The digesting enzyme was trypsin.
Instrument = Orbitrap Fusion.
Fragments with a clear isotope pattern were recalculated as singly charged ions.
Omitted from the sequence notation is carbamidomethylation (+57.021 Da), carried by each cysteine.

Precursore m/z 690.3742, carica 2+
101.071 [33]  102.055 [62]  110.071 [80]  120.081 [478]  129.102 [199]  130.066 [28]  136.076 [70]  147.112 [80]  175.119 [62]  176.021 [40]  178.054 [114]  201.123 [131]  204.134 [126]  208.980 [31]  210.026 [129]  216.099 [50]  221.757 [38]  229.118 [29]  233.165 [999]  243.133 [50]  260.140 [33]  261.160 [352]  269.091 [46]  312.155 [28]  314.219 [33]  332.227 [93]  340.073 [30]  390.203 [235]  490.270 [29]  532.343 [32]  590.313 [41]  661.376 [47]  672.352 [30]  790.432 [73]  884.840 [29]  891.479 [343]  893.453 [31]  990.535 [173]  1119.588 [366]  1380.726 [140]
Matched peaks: 233.165 a2; 120.081 imm(F); 1119.588 y10; 261.160 b2; 891.479 y8; 390.203 b3; 129.102 y1-18; 990.535 y9; 201.123 internal VT; 204.134 y2; 332.227 y3; 147.112 y1; 790.432 y7; 102.055 imm(E); 243.133 internal IE; 661.376 y6; 590.313 b5; 314.219 y3-18; 532.343 y5; 229.118 internal EV
Leading candidate: FIEVTEESLKGK
Confidence: 99%
PTMs: none
Formula: C62H102N14O21
Mass error: -0.4 ppm
Intensity explained: 79%
Bonds covered: 9 of 11
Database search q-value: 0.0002